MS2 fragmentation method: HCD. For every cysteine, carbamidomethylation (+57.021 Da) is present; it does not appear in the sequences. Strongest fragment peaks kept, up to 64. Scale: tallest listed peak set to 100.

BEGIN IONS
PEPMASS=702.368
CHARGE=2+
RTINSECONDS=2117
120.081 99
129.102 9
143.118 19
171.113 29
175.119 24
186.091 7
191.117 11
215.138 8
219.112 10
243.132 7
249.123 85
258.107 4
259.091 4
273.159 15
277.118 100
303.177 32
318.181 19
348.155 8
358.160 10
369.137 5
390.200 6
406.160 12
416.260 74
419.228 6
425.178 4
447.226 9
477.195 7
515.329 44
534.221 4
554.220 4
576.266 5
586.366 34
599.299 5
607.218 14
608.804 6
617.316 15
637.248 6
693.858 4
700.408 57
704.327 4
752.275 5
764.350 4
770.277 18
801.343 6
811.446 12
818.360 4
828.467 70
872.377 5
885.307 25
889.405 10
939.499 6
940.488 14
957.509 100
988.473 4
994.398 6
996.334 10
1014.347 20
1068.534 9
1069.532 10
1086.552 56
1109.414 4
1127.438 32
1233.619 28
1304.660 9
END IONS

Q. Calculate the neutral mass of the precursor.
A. It is 1402.721 Da, since (m/z − 1.00728) × 2 gives that value.

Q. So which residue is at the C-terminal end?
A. R, arginine.

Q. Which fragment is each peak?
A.
internal FE: 277.118
y8: 957.509
immonium F: 120.081
internal FE-CO: 249.123
y3: 416.260
y7: 828.467
y6: 700.408
y9: 1086.552
y4: 515.329
y5: 586.366
y2: 303.177
b2: 171.113
y10: 1233.619
y1: 175.119
b3: 318.181
a2: 143.118
y10²⁺: 617.316
y8-NH3: 940.488
y7-NH3: 811.446
internal FEE: 406.160
internal AF-CO: 191.117
internal AF: 219.112
y9-NH3: 1069.532
b8: 889.405
y11: 1304.660
y9-H2O: 1068.534
b4: 447.226
internal AFE: 348.155
internal AFEE: 477.195
a4: 419.228
y8-H2O: 939.499
b7-NH3: 801.343
y10-NH3²⁺: 608.804
b5: 576.266
b8-NH3: 872.377
b7: 818.360
internal EE: 259.091
prec-NH3²⁺: 693.858
internal EQ: 258.107
b9: 988.473
b6: 704.327
internal FEEQ: 534.221

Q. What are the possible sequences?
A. VAFEEQNAVLQR (99%)

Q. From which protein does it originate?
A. SWI/SNF-related matrix-associated actin-dependent regulator of chromatin subfamily E member 1-related (HMG20B, Q9P0W2), residues 211 to 222.

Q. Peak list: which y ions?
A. y1, y2, y3, y4, y5, y6, y7, y8, y9, y10 and y11.